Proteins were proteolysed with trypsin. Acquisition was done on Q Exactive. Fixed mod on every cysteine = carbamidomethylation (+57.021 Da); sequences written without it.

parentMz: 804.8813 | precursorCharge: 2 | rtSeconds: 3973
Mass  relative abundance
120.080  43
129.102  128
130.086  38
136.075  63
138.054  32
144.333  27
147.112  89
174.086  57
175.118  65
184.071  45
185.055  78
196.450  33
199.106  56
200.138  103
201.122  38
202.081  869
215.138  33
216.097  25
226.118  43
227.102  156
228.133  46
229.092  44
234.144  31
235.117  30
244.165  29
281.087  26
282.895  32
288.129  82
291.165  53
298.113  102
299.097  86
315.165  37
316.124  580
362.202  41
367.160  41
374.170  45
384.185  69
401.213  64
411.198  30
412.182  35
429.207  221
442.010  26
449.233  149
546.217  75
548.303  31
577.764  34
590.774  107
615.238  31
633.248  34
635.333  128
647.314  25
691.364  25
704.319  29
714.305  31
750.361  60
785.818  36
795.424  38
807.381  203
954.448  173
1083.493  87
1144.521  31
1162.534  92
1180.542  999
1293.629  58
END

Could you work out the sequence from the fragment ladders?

Neutral precursor mass: 1607.748 Da, from m/z 804.8813 at charge 2+.

y series read C-terminus first; origin at water plus a proton (19.018):
y1 147.112: +128.094 = K
y2 234.144: +87.032 = S
y3 291.165: +57.021 = G
y4 362.202: +71.037 = A
y5 449.233: +87.031 = S
y6 548.303: +99.070 = V
y7 635.333: +87.030 = S
y8 750.361: +115.028 = D
y9 807.381: +57.020 = G
y10 954.448: +147.067 = F
y11 1083.493: +129.045 = E
y12 1180.542: +97.049 = P
y13 1293.629: +113.087 = L/I
What is left from the last y ion to MH+: 315.13 = a gap consistent with E + W

Beginning at a proton (1.007), read the b ions from the N-terminus:
b2 202.081: +201.074 = a gap consistent with N + S
b3 316.124: +114.043 = N
b4 429.207: +113.083 = L/I

These steps get as far as {201.074}NLPEFGDSVSAGSK, leaving the gaps open. Read L as L or I.

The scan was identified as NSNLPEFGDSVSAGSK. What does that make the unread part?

Gap 201.074 -> NS (201.075)
Its calculated mass is 1607.743 Da, and the precursor gives 1607.748.

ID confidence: 99%
Annotation:
ion	m/z
y1+	147.11
y2+	234.14
y3+	291.17
y4+	362.20
y5+	449.23
y6+	548.30
y7+	635.33
y8+	750.36
y9+	807.38
y10+	954.45
y11+	1083.49
y12+	1180.54
y12++	590.77
y13+	1293.63
y13++	647.31
b2+	202.08
b3+	316.12
b4+	429.21
y1-H2O+	129.10
y1-NH3+	130.09
y12-H2O+	1162.53
b2-H2O+	184.07
b2-NH3+	185.06
b3-H2O+	298.11
b3-NH3+	299.10
b4-H2O+	411.20
b4-NH3+	412.18
a2+	174.09
a3+	288.13
a4+	401.21
int(PE-CO)	199.11
int(NL-CO)	200.14
int(SAG)	216.10
int(PE)	227.10
int(NL)	228.13
int(SNL)	315.17
int(PEF)	374.17
int(PEFGD)	546.22
int(PEFGDS)	633.25
imm F	120.08